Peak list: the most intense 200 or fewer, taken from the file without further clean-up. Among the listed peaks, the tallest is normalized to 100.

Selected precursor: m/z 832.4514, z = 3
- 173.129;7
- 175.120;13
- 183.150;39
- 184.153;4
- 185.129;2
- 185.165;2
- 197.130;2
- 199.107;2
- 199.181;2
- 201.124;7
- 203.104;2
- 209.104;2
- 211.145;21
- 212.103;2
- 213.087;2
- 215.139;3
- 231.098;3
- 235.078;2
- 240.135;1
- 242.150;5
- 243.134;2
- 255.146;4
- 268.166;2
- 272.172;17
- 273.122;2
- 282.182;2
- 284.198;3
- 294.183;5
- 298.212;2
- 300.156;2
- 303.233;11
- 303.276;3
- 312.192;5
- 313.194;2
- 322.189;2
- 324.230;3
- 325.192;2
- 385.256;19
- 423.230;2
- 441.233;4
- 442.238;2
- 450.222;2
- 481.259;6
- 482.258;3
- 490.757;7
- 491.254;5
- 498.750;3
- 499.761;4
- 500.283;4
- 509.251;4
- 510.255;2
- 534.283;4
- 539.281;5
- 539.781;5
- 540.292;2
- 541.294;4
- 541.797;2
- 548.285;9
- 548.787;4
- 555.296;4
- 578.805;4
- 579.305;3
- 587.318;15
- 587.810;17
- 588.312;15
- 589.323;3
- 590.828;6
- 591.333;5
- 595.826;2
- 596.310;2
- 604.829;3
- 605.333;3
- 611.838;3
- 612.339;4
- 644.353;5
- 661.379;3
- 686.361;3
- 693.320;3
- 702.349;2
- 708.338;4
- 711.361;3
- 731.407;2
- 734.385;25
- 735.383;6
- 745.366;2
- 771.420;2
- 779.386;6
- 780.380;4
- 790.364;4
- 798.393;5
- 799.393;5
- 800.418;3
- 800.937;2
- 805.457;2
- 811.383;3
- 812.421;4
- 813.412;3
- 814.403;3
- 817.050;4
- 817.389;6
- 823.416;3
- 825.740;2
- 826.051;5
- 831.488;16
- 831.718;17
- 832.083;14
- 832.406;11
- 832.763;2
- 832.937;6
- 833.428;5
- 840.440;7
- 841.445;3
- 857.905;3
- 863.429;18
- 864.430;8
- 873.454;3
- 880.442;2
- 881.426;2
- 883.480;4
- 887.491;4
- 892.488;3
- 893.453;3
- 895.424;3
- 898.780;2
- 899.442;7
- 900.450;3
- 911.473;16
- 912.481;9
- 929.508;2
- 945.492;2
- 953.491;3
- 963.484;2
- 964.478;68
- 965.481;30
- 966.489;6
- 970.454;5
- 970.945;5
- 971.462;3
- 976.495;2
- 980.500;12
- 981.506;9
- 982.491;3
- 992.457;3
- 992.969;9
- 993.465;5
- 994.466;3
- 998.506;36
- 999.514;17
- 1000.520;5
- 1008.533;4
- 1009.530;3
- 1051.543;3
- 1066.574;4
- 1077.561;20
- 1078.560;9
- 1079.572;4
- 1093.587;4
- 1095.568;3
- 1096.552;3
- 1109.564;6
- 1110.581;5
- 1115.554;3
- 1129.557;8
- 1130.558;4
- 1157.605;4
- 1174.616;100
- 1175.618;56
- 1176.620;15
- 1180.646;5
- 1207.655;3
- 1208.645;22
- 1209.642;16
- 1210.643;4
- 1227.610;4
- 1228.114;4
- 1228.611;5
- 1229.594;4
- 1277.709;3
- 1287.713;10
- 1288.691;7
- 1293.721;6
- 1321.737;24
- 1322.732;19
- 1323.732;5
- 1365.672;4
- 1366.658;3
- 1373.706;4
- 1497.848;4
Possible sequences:
#1 VTGNFK[Propionyl]HASPILPITEFSDIPR	fairly confident
PTMs: propionylation on K6
Formula: C115H179N29O33
Mass error: +4.1 ppm
Bond coverage: 16 of 21
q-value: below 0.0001
Protein: Lamina-associated polypeptide 2, isoforms beta/gamma (TMPO, P42167)
Location: 298-319
Species: Homo sapiens
Residues the ladder does not order: V1-T2, G3-H7
Identified fragments: 175.12 (y1), 272.17 (y2), 385.26 (y3), 500.28 (y4), 587.32 (y5), 734.39 (y6), 863.43 (y7), 964.48 (y8), 1077.56 (y9), 539.28 (y9(2+)), 1174.62 (y10), 587.81 (y10(2+)), 1287.71 (y11), 644.35 (y11(2+)), 1497.85 (y13), 201.12 (b2), 840.44 (b7), 911.47 (b8), 998.51 (b9), 499.76 (b9(2+)), 1095.57 (b10), 548.29 (b10(2+)), 1208.65 (b11), 604.83 (b11(2+)), 1321.74 (b12), 661.38 (b12(2+)), 255.15 (y2-17), 1157.61 (y10-17), 578.81 (y10-18(2+)), 240.14 (b3-18), 686.36 (b6-17), 823.42 (b7-17), 893.45 (b8-18), 980.50 (b9-18), 490.76 (b9-18(2+)), 595.83 (b11-18(2+)), 596.31 (b11-17(2+)), 173.13 (a2), 883.48 (a8), 1180.65 (a11), 183.15 (int(PI-28)), 197.13 (int(IT-18)), 203.10 (int(TE-28)), 209.10 (int(HA)), 211.15 (int(PI)), 213.09 (int(TE-18)), 215.14 (int(IT)), 231.10 (int(TE)), 273.12 (int(TGN)), 294.18 (int(PIT-18)), 312.19 (int(PIT)), 322.19 (int(K[Propionyl]H)), 324.23 (int(PIL)), 491.25 (int(ITEF)), 540.29 (int(FK[Propionyl]HA)), 184.15 (int(PI-28) iso1), 313.19 (int(PIT) iso1), 539.78 (y9(2+) iso1), 548.79 (b10(2+) iso1), 579.31 (y10-18(2+) iso1), 588.31 (y10(2+) iso1), 605.33 (b11(2+) iso1), 735.38 (y6 iso1), 841.45 (b7 iso1), 864.43 (y7 iso1), 912.48 (b8 iso1), 965.48 (y8 iso1), 966.49 (y8 iso2), 981.51 (b9-18 iso1), 999.51 (b9 iso1), 1000.52 (b9 iso2), 1078.56 (y9 iso1), 1079.57 (y9 iso2), 1175.62 (y10 iso1), 1176.62 (y10 iso2), 1209.64 (b11 iso1), 1210.64 (b11 iso2), 1322.73 (b12 iso1), 1323.73 (b12 iso2)

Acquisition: The sample was prepared from Homo sapiens. Sample conditions: strain: U2OS; material: cells (histone gel bands from total extract). Proteins were subjected to digestion with trypsin. These are HCD spectra acquired on Q Exactive HF.